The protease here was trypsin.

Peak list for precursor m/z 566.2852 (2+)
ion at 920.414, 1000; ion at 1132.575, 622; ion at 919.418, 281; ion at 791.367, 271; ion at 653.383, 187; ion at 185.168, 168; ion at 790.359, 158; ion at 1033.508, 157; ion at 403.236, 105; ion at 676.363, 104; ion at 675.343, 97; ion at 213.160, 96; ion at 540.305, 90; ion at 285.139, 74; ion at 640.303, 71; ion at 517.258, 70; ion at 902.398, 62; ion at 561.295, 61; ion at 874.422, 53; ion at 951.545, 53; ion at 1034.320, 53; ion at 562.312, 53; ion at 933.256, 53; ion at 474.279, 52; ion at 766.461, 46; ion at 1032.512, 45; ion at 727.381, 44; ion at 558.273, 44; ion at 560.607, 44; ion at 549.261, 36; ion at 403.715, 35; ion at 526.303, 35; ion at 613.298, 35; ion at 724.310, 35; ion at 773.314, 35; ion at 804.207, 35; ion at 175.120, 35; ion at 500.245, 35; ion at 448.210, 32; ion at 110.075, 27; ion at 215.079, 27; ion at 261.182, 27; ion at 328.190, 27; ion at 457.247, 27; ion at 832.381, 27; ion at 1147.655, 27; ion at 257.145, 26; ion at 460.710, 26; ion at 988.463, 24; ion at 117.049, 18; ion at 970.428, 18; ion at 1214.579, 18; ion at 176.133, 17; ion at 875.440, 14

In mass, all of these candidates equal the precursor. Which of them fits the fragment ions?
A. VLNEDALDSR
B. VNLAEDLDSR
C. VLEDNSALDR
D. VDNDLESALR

C
Matches among the b and y ions: 5 for A, 2 for B, 8 for C and 2 for D.

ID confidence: 99%
Explained peaks: y1 (175.120), y3 (403.236), y5 (561.295), y6 (675.343), y7 (790.359), y8 (919.418), y9 (1032.512), b2 (213.160), y4-NH3 (457.247), y8-NH3 (902.398), b6-H2O (640.303), a2 (185.168)